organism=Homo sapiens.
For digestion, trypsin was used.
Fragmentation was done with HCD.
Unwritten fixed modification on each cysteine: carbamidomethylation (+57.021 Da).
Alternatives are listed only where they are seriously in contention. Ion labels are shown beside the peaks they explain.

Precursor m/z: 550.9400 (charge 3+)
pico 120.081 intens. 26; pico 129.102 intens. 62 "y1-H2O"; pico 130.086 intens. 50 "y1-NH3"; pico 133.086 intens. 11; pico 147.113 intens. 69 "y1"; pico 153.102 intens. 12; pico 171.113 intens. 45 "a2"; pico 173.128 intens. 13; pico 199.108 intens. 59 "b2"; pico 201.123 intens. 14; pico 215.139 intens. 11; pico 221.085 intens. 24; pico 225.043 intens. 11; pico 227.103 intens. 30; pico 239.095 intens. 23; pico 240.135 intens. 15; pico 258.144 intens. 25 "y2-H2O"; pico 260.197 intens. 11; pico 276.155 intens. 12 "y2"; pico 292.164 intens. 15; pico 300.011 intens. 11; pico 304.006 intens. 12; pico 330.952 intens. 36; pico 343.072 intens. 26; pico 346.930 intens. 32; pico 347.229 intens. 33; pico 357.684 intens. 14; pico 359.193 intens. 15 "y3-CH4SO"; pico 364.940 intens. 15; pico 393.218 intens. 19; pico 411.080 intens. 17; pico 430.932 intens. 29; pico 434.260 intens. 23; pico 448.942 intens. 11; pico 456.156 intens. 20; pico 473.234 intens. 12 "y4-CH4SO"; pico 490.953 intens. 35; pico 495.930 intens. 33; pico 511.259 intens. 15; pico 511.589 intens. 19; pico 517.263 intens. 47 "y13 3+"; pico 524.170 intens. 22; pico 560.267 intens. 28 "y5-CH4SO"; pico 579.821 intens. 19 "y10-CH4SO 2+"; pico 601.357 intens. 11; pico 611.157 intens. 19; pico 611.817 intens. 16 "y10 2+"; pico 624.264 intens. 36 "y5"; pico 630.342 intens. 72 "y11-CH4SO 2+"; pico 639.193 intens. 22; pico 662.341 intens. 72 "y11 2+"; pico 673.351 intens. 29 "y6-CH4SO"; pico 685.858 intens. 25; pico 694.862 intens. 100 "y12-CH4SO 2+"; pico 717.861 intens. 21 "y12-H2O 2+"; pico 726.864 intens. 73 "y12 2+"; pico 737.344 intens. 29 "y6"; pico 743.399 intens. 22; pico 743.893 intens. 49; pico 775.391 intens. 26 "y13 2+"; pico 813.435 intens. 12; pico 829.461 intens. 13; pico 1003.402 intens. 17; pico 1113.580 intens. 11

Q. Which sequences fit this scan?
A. TPETVRMVLSNM(+15.99)EK
ID confidence: 0.90